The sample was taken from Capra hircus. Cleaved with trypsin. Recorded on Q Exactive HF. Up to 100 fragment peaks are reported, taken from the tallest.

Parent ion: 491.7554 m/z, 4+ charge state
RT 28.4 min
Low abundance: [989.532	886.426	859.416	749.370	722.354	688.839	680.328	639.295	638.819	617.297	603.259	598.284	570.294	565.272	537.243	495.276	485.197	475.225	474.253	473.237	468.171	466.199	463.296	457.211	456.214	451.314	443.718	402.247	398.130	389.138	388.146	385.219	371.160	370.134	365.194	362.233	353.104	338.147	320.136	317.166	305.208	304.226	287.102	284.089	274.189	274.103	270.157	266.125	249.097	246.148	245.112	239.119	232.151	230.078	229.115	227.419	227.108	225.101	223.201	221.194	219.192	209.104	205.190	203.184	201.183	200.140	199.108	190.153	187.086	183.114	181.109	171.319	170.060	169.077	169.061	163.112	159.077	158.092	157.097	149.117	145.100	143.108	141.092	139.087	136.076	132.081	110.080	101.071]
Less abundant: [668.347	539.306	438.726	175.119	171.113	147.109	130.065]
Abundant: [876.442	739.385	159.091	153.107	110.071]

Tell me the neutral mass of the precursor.
The m/z less the proton mass (1.00728), all multiplied by 4, is 1962.992 Da.

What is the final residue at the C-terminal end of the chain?
Residue: arginine (R).

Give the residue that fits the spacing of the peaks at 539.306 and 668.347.
The step is 129.041; glutamate (E) has residue mass 129.043 and matches it.

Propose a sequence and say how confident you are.
[+304.2054]-WPTGDNIHAEHQVR (secure, 99%)

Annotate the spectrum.
Q immonium at 101.071 | H immonium at 110.071 | y1-NH3 at 158.092 | int TG at 159.077 | W immonium at 159.091 | int PT-CO at 171.113 | y1 at 175.119 | int HA-CO at 181.109 | int PT at 199.108 | int HA at 209.104 | int DN at 230.078 | int HQ at 266.125 | y4²⁺ at 270.157 | int TGD at 274.103 | y2 at 274.189 | int GDN at 287.102 | int HAE-H2O at 320.136 | int HAE at 338.147 | int NIH at 365.194 | int PTGD at 371.160 | y3-NH3 at 385.219 | int TGDN at 388.146 | y3 at 402.247 | y7²⁺ at 438.726 | a1 at 463.296 | int PTGDN at 485.197 | y4 at 539.306 | int PTGDNI at 598.284 | y5 at 668.347 | y12-NH3²⁺ at 680.328 | y12²⁺ at 688.839 | y6-NH3 at 722.354 | y6 at 739.385 | y7-NH3 at 859.416 | y7 at 876.442 | y8 at 989.532

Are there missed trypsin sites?
No.